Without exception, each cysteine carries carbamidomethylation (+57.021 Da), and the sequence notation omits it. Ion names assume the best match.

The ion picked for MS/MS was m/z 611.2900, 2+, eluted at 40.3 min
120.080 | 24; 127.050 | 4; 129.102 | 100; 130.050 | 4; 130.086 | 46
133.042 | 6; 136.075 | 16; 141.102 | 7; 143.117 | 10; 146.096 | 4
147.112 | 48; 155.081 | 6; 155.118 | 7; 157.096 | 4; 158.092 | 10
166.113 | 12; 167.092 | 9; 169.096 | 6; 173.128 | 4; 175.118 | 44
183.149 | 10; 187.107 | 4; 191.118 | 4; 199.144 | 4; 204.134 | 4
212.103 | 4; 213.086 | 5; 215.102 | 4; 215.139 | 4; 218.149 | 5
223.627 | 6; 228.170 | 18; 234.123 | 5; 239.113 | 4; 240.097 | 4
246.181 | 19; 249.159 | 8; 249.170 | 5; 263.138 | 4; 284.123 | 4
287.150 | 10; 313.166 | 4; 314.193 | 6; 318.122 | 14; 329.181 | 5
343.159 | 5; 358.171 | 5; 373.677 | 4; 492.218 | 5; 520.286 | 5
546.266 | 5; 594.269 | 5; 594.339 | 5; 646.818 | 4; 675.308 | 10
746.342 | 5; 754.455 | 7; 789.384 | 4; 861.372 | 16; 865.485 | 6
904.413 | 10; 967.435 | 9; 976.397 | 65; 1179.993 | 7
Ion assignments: 147.11 y(1) +K, 246.18 y(2) +V, 546.27 b(4), 675.31 b(5) +E, 746.34 b(6) +A, 373.68 b(6)++, 861.37 b(7) +D, 976.40 b(8) +D, 129.10 y(1)-H2O, 130.09 y(1)-NH3, 228.17 y(2)-H2O, 313.17 b(2)-NH3, 146.10 a(1), 120.08 imm F
Suggested sequence: (+26)-FRTDEADDVK (70%); else other (30%)
Precursor neutral mass: 1220.565 Da

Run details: The sample was prepared from Homo sapiens. Recorded for this sample: strain: OCI-AML5; material: cells. The proteins had been digested by trypsin. The measurements used Q Exactive HF as the mass spectrometer and HCD for fragmentation.